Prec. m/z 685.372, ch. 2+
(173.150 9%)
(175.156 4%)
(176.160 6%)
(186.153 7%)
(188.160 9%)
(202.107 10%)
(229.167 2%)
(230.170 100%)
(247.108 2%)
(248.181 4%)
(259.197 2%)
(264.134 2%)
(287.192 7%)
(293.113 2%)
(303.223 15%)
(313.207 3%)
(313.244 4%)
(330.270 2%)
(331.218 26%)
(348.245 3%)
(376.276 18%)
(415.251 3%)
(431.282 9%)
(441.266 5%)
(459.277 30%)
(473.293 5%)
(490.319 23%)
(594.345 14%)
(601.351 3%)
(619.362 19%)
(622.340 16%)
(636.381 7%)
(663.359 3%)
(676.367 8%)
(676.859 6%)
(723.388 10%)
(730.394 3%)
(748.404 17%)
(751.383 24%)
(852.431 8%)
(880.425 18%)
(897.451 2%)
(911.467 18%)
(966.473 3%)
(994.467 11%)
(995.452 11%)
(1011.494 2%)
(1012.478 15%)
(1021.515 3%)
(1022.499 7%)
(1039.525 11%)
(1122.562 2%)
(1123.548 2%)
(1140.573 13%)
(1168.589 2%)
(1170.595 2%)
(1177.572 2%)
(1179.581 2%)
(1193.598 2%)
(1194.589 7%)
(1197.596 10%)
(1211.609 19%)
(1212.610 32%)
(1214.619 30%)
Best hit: [TMT6plex]-TQYEENK[TMT6plex] (high, 99%)
Mods: a TMT 6/10/11-plex tag on the N-terminus and a TMT 6/10/11-plex tag on K7 | Molecular formula: C54[13C]8H98N12[15N]2O20 | Calculated mass: 1368.7291 Da | Bonds covered: 6 of 6 | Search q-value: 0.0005
Fragment annotation: 230.170 [whole tag] | 293.113 [internal YE] | 303.223 [a1] | 331.218 [b1] | 376.276 [y1] | 431.282 [a2] | 441.266 [b2-H2O] | 459.277 [b2] | 473.293 [y2-NH3] | 490.319 [y2] | 594.345 [a3] | 601.351 [y3-H2O] | 619.362 [y3] | 622.340 [b3] | 676.367 [parent-H2O²⁺] | 676.859 [parent-NH3²⁺] | 723.388 [a4] | 730.394 [y4-H2O] | 748.404 [y4] | 751.383 [b4] | 852.431 [a5] | 880.425 [b5] | 911.467 [y5] | 966.473 [a6] | 994.467 [b6] | 1021.515 [y6-H2O] | 1022.499 [y6-NH3] | 1039.525 [y6]

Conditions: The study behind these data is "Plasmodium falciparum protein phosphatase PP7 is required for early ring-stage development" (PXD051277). The sample under study is from Plasmodium falciparum 3D7. Sample details: strain: 3D7 DiCre PP7-HA:loxP; material: schizonts (saponin-lysed parasite pellet); medium: RPMI 1640 with Albumax II in human erythrocytes; extract: SMOAC phosphopeptide enrichment, basic reversed-phase fractionation; tmt channels: vehicle (DMSO) vs rapamycin-induced PP7 disruption, 5 each; fraction: fraction 4. Digestion: trypsin. The peptide ions were fragmented by HCD; the mass spectrometer was Orbitrap Eclipse.